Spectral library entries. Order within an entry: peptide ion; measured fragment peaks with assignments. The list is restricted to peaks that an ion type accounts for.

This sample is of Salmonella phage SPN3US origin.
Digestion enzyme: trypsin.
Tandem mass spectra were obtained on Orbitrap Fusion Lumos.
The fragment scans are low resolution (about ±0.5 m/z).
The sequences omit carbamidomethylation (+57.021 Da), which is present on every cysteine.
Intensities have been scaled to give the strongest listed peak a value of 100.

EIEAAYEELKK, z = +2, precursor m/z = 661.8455
102.11 13 a1
136.13 17 immonium Y
147.06 20 y1
215.14 100 a2
225.11 23 b2-H2O
243.09 25 b2
275.14 17 y2
354.15 28 b3-H2O
372.21 16 b3
388.30 11 y3
405.28 7 y6++
425.21 23 b4-H2O
476.17 10 y8++
496.21 12 b5-H2O
517.15 18 y4
540.62 8 y9++
597.35 8 y10++
646.30 18 y5
652.87 31 prec-H2O++
809.34 31 y6
880.32 40 y7
951.44 37 y8
1062.35 7 y9-H2O
1080.45 47 y9
Match probability: 0.99

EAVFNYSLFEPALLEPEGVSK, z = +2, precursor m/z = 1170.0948
120.13 15 immonium F
173.08 5 a2
201.11 28 b2
234.16 13 y2
282.17 15 b3-H2O
300.19 19 b3
390.22 19 y4
391.25 5 y4 M+1
419.24 5 a4
429.19 6 b4-H2O
544.20 11 b5-NH3
561.17 6 b5
598.21 7 y6-H2O
616.24 100 y6
617.26 37 y6 M+1
706.29 10 b6-H2O
724.30 7 b6
727.26 14 y7-H2O
745.29 15 y7
746.25 9 y7 M+1
794.25 5 b7-NH3
858.41 12 y8
859.44 5 y8 M+1
906.33 8 b8-H2O
971.40 7 y9
1139.55 33 y11
1269.53 6 a11
Match probability: 0.99